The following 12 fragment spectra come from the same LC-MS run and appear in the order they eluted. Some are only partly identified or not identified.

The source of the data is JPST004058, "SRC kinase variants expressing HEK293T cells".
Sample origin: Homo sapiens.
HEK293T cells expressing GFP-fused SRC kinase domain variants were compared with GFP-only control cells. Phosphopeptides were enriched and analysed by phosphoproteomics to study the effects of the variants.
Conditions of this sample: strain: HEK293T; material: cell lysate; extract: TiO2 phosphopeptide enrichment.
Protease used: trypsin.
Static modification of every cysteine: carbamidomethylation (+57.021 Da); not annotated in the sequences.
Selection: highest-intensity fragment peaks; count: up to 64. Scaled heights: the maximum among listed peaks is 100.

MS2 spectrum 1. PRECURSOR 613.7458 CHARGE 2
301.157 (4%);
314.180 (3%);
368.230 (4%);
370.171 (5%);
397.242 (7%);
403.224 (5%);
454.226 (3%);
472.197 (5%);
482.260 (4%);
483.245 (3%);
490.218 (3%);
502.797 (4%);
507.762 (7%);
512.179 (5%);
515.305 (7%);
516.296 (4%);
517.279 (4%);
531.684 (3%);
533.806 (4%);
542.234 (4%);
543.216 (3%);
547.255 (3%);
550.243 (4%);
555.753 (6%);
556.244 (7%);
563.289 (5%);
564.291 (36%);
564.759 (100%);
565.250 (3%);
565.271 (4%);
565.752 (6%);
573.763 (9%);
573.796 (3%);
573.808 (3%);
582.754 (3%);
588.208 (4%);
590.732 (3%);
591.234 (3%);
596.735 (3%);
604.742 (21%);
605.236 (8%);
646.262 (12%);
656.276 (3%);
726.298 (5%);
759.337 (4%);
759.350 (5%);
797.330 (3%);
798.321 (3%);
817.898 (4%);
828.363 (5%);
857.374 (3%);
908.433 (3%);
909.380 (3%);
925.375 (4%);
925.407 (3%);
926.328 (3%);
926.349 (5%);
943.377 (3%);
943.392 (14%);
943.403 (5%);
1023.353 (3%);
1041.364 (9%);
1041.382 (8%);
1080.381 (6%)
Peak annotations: {"403.224": "y4", "646.262": "y5", "759.350": "y6", "926.349": "y7", "1041.364": "y8", "1023.353": "b8", "512.179": "b8++", "1080.381": "b9", "314.180": "y3-H2O", "828.363": "y7-H3PO4", "943.392": "y8-H3PO4", "472.197": "y8-H3PO4++", "370.171": "b4-H3PO4", "726.298": "b6-H3PO4", "797.330": "b7-H3PO4", "925.375": "b8-H3PO4", "531.684": "b9-H2O++", "564.759": "parent-H3PO4++", "604.742": "parent-H2O++", "605.236": "parent-NH3++"}
Proposed sequence: GKDS(+79.97)LY(+79.97)AQGK
ID confidence: 99%
Share of listed intensity explained: 51%; Species: Homo sapiens; Measured neutral mass: 1225.477 Da

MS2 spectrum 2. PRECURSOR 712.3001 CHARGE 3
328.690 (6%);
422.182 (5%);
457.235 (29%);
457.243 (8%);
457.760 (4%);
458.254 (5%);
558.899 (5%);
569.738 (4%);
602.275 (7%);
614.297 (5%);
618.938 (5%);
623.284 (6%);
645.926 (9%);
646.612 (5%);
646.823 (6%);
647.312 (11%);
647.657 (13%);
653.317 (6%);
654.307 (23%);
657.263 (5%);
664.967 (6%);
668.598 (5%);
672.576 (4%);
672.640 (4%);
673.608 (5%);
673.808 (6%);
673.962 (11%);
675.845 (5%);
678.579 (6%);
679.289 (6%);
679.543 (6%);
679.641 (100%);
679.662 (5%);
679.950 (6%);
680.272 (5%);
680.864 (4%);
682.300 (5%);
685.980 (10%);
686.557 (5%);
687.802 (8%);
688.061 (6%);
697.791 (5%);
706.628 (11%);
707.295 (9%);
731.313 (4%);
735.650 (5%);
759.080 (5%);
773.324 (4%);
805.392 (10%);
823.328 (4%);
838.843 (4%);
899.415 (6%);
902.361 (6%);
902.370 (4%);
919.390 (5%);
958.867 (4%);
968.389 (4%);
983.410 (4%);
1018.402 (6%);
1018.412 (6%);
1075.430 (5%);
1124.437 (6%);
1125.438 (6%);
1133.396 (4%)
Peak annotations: {"457.235": "y7++", "654.307": "y10++", "773.324": "y12++", "902.370": "y14++", "1018.412": "y16++", "1124.437": "b10-H3PO4", "679.641": "parent-H3PO4+++", "706.628": "parent-NH3+++", "1125.438": "b10-H3PO4 isotope"}
Proposed sequence: VTMEEAS(+79.97)RGT(+79.97)PCERPVR
ID confidence: 80%
Not ruled out: VT(+79.97)MEEASRGT(+79.97)PCERPVR (10%)
The fragments leave the site open.
Species: Homo sapiens; Measured neutral mass: 2133.878 Da

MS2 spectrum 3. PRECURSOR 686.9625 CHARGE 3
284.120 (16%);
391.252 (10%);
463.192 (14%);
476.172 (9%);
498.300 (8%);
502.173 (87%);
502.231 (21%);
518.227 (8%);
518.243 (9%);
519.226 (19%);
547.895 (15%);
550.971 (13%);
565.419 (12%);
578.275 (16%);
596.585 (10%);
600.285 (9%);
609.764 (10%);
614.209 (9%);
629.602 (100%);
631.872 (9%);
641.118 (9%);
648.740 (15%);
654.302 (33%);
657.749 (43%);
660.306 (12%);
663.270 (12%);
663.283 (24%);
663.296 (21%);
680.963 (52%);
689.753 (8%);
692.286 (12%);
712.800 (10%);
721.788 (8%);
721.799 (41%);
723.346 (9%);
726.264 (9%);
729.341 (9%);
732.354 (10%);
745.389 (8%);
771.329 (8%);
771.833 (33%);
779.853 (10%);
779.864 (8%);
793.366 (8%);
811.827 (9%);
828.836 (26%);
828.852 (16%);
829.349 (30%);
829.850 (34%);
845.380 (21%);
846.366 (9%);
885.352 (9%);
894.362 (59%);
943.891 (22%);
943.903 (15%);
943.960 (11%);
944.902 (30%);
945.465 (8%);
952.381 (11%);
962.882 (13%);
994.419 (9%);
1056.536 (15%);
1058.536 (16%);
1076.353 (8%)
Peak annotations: {"502.173": "y6++", "657.749": "y9++", "721.799": "y10++", "771.329": "y11++", "894.362": "y13++", "943.903": "y14++", "629.602": "y14+++", "994.419": "y15++", "663.283": "y15+++", "518.227": "b5", "745.389": "b7", "1056.536": "b10", "648.740": "y9-H2O++", "885.352": "y13-H2O++", "654.302": "parent-H3PO4+++", "680.963": "parent-H2O+++"}
Proposed sequence: ATVMDVKPVDY(+79.97)REY(+79.97)GR
ID confidence: 99%
Share of listed intensity explained: 44%; Species: Homo sapiens; Measured neutral mass: 2057.866 Da

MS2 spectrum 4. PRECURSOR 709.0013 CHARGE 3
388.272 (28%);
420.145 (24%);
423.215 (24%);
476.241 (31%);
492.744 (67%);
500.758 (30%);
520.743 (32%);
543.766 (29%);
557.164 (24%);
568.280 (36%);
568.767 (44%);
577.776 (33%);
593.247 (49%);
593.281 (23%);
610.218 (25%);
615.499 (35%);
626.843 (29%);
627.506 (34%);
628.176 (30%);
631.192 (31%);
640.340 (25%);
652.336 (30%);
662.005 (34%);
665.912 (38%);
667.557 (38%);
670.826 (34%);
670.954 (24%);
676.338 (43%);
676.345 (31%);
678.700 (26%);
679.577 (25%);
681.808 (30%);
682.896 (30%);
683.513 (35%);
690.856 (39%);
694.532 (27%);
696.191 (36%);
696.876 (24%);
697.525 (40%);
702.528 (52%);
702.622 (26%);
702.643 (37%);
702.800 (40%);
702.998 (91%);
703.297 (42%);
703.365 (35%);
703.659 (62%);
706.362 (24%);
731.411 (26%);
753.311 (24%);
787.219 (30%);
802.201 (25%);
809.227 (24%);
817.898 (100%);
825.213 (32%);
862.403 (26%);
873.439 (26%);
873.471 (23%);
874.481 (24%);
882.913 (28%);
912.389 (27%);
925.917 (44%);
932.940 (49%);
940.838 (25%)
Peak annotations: {"873.471": "y8", "520.743": "y9++", "817.898": "y15++", "932.940": "y17++", "492.744": "b9++", "925.917": "b17++", "640.340": "y12-H3PO4++", "577.776": "b11-H3PO4++", "676.338": "parent-H3PO4+++", "702.998": "parent-H2O+++", "874.481": "y8 isotope"}
Proposed sequence: YPTEGISHVTS(+79.97)PSSDVIQK
ID confidence: 80%
Not ruled out: YPTEGISHVT(+79.97)SPSSDVIQK (10%)
The fragments leave the site open.
Species: Homo sapiens; Measured neutral mass: 2123.982 Da

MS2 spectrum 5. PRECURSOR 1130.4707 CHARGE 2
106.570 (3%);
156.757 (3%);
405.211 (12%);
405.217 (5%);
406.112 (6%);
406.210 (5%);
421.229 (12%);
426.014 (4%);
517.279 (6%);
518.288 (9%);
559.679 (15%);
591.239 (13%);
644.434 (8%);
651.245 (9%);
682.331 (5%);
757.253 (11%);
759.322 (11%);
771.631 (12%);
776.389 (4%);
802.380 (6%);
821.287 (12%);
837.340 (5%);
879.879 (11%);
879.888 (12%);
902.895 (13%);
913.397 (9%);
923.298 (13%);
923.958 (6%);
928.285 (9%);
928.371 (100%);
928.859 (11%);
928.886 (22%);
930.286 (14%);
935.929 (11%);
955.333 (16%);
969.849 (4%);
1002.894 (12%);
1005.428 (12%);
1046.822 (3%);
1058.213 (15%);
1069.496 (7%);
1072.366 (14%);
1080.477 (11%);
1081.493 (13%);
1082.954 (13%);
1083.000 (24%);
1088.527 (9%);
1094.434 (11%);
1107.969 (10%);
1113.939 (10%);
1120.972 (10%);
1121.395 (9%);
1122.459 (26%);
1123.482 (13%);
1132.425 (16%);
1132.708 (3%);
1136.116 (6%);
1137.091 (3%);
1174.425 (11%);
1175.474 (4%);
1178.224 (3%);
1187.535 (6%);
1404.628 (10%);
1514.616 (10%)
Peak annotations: {"517.279": "y4", "1174.425": "y10", "928.371": "y17++", "405.211": "b3", "802.380": "b7", "1404.628": "b13", "935.929": "y18-H3PO4++", "913.397": "b8-NH3", "1069.496": "b10-NH3", "1081.493": "parent-H3PO4++"}
Proposed sequence: QYLPGNEQGVACSGS(+79.97)DPSWK
ID confidence: 70%
Not ruled out: QYLPGNEQGVACS(+79.97)GSDPSWK (20%)
The fragments leave the site open.
Species: Homo sapiens; Measured neutral mass: 2258.927 Da

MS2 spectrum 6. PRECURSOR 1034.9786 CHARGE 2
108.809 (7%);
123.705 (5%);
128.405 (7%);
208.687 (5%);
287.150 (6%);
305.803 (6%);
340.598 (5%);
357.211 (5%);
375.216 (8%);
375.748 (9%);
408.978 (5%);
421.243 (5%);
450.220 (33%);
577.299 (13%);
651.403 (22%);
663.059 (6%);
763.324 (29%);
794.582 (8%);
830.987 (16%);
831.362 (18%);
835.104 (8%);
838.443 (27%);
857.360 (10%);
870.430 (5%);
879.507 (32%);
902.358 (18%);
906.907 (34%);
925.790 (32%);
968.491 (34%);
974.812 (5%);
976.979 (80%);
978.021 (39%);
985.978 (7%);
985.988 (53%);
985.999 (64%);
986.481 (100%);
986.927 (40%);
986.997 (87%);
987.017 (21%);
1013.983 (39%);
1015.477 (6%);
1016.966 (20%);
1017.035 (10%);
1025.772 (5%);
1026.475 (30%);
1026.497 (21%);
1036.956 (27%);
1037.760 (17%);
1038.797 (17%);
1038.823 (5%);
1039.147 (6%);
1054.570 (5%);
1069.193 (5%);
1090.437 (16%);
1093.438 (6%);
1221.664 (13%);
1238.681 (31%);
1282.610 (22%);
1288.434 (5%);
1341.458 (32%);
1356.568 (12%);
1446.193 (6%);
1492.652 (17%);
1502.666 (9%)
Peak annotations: {"375.216": "y3", "1090.437": "y10", "357.211": "b4", "1492.652": "b15", "985.988": "parent-H3PO4++", "1026.475": "parent-NH3++", "986.481": "parent-H3PO4++ isotope"}
Proposed sequence: GSVILDSGHLS(+79.97)TASSSDDLK
ID confidence: 20%
Not ruled out: GSVILDSGHLSTASSS(+79.97)DDLK (10%); GSVILDSGHLSTASS(+79.97)SDDLK (10%); GSVILDSGHLSTAS(+79.97)SSDDLK (10%)
The fragments leave the site open.
Measured neutral mass: 2067.943 Da

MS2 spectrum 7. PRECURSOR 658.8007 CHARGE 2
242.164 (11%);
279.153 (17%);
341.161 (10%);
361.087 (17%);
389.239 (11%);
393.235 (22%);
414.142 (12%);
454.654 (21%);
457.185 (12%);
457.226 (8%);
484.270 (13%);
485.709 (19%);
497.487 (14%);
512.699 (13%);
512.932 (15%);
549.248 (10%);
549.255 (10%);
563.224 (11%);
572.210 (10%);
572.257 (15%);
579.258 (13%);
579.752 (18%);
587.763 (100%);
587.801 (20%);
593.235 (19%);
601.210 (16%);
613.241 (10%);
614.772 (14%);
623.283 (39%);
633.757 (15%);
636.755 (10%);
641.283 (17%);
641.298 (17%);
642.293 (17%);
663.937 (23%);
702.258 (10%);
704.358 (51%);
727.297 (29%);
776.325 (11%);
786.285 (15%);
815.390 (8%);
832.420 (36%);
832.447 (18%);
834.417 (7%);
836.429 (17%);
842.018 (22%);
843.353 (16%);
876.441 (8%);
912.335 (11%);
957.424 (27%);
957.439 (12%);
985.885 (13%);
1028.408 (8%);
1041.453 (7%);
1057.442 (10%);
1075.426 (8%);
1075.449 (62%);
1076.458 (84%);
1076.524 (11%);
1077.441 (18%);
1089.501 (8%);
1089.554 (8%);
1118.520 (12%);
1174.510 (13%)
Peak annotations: {"389.239": "y3", "704.358": "y5", "832.420": "y6", "1075.449": "y7", "1174.510": "y8", "587.763": "y8++", "623.283": "y9++", "613.241": "b5", "1041.453": "b8", "815.390": "y6-NH3", "1057.442": "y7-H2O", "579.258": "y8-NH3++", "614.772": "y9-NH3++", "414.142": "internal-AVY(+79.97)"}
Proposed sequence: AAVY(+79.97)QEWLEK
ID confidence: 99%
Share of listed intensity explained: 33%; Species: Homo sapiens; Measured neutral mass: 1315.587 Da

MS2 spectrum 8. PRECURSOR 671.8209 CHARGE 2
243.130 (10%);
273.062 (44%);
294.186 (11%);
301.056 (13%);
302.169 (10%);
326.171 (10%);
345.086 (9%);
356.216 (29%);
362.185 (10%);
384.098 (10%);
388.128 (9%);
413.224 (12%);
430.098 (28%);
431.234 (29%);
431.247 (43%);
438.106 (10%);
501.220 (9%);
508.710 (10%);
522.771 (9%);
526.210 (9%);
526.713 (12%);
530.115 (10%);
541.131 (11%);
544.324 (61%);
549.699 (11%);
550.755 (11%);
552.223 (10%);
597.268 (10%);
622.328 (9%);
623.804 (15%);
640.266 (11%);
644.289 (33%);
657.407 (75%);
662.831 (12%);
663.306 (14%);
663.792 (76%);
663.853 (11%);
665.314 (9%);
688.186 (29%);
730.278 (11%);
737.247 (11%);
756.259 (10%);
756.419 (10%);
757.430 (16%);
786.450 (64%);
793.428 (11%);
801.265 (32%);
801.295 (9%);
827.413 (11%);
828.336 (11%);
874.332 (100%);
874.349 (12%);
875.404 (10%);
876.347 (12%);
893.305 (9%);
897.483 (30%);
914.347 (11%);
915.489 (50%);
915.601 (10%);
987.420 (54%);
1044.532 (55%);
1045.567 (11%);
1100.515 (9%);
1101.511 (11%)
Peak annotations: {"730.278": "y5", "874.332": "y7", "987.420": "y8", "1100.515": "y9", "550.755": "y9++", "243.130": "b2", "356.216": "b3", "663.306": "parent-NH3++", "1101.511": "y9 isotope"}
Proposed sequence: IELLGSY(+79.97)DPQK
ID confidence: 90%
Share of listed intensity explained: 19%; Species: Homo sapiens; Measured neutral mass: 1341.627 Da

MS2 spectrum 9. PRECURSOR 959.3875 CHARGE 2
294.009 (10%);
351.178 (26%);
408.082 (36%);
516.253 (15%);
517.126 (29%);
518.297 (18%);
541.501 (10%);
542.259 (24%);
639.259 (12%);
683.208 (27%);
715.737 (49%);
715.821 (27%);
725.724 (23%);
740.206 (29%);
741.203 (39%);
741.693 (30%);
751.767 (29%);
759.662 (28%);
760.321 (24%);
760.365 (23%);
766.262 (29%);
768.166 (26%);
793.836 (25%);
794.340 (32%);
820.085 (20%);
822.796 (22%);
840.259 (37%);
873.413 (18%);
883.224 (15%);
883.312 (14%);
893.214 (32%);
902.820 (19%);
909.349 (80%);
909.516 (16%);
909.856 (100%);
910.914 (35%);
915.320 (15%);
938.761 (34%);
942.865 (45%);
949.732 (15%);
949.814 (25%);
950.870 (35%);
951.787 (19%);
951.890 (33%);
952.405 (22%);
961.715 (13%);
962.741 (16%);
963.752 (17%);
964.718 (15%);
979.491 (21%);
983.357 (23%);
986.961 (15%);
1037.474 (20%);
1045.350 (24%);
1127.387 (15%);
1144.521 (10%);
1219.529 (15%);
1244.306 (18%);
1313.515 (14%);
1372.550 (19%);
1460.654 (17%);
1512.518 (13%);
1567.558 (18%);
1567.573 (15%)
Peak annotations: {"760.321": "y5", "873.413": "y6", "1567.573": "y10", "351.178": "b3", "639.259": "b5", "1045.350": "b7", "1512.518": "b10-H2O", "950.870": "parent-NH3++"}
Proposed sequence: NHVCQY(+79.97)YIY(+79.97)ELQK
ID confidence: 45%
Not ruled out: NHVCQYY(+79.97)IY(+79.97)ELQK (45%)
The fragments leave the site open.
Species: Homo sapiens; Measured neutral mass: 1916.760 Da

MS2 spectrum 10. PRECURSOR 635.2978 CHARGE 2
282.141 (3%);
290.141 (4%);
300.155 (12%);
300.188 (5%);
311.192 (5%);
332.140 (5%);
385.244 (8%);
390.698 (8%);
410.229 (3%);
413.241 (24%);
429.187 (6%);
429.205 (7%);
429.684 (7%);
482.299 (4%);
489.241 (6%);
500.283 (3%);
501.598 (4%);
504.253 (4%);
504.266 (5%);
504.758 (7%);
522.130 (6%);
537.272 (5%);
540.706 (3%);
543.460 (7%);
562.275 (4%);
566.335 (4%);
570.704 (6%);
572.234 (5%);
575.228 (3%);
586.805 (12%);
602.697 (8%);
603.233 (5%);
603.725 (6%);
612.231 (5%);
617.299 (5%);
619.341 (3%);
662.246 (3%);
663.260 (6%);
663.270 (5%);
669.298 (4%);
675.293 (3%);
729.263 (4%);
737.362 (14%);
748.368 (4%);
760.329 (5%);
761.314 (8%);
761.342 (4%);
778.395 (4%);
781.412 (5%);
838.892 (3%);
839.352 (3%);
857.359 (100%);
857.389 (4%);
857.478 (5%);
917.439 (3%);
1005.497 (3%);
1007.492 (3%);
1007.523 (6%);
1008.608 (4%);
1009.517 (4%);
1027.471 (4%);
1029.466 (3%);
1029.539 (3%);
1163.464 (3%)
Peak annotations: {"663.260": "y4", "857.359": "y6", "429.187": "y6++", "1027.471": "y8", "300.155": "b3", "413.241": "b4", "839.352": "y6-H2O", "282.141": "b3-H2O", "385.244": "a4"}
Proposed sequence: LEGLPPSWY(+79.97)K
ID confidence: 90%
Share of listed intensity explained: 38%; Species: Homo sapiens; Measured neutral mass: 1268.581 Da

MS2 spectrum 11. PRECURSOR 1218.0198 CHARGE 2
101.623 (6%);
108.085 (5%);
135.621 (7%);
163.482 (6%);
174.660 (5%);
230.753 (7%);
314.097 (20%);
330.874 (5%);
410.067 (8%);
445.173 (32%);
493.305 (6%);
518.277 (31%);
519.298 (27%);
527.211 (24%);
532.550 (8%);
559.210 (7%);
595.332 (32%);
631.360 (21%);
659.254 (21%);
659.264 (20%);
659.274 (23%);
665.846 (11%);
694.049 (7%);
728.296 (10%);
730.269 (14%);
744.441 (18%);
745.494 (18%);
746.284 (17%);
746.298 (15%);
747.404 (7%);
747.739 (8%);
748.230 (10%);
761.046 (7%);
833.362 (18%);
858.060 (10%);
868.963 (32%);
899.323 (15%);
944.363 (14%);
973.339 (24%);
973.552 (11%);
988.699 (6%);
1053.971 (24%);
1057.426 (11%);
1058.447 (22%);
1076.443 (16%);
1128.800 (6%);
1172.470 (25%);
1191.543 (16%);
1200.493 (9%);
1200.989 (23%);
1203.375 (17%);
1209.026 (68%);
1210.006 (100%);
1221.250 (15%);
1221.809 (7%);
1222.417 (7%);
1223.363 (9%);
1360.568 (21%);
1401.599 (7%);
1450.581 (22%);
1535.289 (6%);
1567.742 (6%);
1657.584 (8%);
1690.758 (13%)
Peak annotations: {"518.277": "y4", "631.360": "y5", "744.441": "y6", "1360.568": "y10", "659.264": "b6", "746.298": "b7", "314.097": "b3-NH3", "527.211": "b5-H2O", "728.296": "b7-H2O", "944.363": "b9-H2O", "1057.426": "b10-H2O", "1058.447": "b10-NH3", "1172.470": "b11-H2O", "1209.026": "parent-H2O++"}
Proposed sequence: SNEDVNSSELDEEY(+79.97)LIELEK
ID confidence: 80%
Not ruled out: SNEDVNSS(+79.97)ELDEEYLIELEK (10%)
The fragments leave the site open.
Species: Homo sapiens; Measured neutral mass: 2434.025 Da

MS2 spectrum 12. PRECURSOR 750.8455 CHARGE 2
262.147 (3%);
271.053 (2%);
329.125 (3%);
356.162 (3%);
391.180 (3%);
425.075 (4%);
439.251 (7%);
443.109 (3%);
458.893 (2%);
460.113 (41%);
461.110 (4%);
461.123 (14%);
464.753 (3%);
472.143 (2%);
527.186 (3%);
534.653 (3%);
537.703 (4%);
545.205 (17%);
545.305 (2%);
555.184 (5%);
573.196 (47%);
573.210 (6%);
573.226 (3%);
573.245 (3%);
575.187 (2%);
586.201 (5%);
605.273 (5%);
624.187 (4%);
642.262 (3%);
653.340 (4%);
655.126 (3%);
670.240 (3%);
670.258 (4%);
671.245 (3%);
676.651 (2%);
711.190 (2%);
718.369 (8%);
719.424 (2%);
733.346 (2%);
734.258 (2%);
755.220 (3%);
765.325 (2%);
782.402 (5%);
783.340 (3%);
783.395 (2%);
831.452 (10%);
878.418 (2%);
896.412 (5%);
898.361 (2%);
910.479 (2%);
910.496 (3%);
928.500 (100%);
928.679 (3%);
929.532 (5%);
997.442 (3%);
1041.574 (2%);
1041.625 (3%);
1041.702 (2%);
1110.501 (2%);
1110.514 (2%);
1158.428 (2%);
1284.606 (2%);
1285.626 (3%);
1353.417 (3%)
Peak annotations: {"391.180": "y3", "605.273": "y5", "718.369": "y6", "831.452": "y7", "928.500": "y8", "464.753": "y8++", "1041.574": "y9", "1284.606": "y10", "460.113": "b3", "573.196": "b4", "670.240": "b5", "783.340": "b6", "896.412": "b7", "1110.514": "b9", "910.496": "y8-H2O", "555.184": "b4-H2O", "765.325": "b6-H2O", "878.418": "b7-H2O", "545.205": "a4"}
Proposed sequence: TDY(+79.97)IPLLDVDEK
ID confidence: 99%
Share of listed intensity explained: 64%; Species: Homo sapiens; Measured neutral mass: 1499.676 Da